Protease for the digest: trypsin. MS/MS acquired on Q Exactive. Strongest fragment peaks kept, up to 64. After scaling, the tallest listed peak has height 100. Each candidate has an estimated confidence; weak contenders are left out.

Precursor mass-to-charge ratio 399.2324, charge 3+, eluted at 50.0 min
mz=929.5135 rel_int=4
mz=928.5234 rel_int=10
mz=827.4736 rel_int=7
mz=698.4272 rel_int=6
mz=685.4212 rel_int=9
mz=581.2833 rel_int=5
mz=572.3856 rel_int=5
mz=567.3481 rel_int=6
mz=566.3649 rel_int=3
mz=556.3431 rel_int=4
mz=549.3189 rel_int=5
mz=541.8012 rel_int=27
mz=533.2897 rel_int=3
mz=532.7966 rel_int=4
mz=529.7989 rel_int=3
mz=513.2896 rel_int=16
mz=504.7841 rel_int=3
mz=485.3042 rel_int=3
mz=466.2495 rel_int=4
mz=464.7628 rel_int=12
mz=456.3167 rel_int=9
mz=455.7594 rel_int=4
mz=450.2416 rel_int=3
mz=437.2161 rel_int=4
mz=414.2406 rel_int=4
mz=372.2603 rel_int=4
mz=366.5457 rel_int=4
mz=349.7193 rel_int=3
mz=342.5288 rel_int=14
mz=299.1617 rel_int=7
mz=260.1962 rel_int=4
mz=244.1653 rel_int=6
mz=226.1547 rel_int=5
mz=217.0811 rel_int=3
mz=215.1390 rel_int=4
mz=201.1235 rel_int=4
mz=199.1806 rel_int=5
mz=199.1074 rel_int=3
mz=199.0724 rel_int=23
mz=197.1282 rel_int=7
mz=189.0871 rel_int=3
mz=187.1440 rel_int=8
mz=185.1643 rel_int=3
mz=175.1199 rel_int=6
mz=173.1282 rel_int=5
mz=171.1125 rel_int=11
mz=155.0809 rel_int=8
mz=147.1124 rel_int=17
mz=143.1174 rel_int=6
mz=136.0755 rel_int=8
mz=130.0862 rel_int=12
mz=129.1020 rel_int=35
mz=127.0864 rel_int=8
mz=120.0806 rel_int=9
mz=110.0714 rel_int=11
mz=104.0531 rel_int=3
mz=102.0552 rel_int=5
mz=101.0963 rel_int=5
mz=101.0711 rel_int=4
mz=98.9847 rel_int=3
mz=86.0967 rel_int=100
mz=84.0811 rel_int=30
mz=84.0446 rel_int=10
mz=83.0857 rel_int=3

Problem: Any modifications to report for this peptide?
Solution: No modifications to list.

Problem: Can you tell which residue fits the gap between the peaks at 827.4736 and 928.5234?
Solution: With a residue mass of 101.0477, threonine (T) matches the gap of 101.0498.

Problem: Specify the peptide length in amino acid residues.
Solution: Its length is 11 residues.

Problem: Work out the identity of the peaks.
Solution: 84.0446 [immonium E-H2O], 84.0811 [immonium K-NH3], 86.0967 [immonium L/I], 101.0711 [immonium Q], 102.0552 [immonium E], 127.0864 [int(GP-CO)], 129.1020 [y1-H2O], 130.0862 [y1-NH3], 143.1174 [a2], 147.1124 [y1], 155.0809 [int(GP)], 171.1125 [b2], 199.1074 [int(PT)], 260.1962 [y2], 342.5288 [y9 3+], 349.7193 [y6 2+], 414.2406 [y7 2+], 455.7594 [y8-H2O 2+], 464.7628 [y8 2+], 485.3042 [y4], 513.2896 [y9 2+], 532.7966 [y10-H2O 2+], 533.2897 [y10-NH3 2+], 541.8012 [y10 2+], 698.4272 [y6], 827.4736 [y7], 928.5234 [y8]

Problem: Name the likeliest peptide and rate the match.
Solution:
1. LGPTEGRPQLK	0.99